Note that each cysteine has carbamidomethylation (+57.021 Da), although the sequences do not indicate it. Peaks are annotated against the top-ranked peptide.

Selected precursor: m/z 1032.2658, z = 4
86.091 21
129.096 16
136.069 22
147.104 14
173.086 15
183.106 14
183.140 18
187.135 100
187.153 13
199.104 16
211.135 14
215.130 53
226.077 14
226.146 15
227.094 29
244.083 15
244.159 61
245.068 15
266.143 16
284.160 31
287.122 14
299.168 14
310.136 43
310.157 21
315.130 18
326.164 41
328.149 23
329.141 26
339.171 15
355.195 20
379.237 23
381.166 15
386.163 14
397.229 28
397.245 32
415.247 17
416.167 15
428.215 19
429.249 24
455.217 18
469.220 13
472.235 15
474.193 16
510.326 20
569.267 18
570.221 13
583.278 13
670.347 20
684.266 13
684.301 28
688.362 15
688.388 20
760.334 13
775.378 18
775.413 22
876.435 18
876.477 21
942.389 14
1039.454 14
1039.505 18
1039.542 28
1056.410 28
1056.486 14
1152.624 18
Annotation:
mz,ion
429.25,y4
215.13,y4^2
688.36,y7
876.44,y9
1039.51,y10
415.25,b4
355.20,y3-17
670.35,y7-18
397.25,b4-18
510.33,b5-18
Match: TILSLPLDENDEENPETAVTAENLAYMIYTSGTTGQPK
Probability correct: 60%
Close rivals: another sequence or form 40%

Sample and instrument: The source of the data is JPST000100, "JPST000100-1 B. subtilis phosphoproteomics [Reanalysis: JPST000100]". Sample source (organism): Bacillus subtilis. Recorded for this sample: extract: phosphopeptide enrichment. Enzyme used for proteolysis: trypsin. Instrument used: TripleTOF 5600.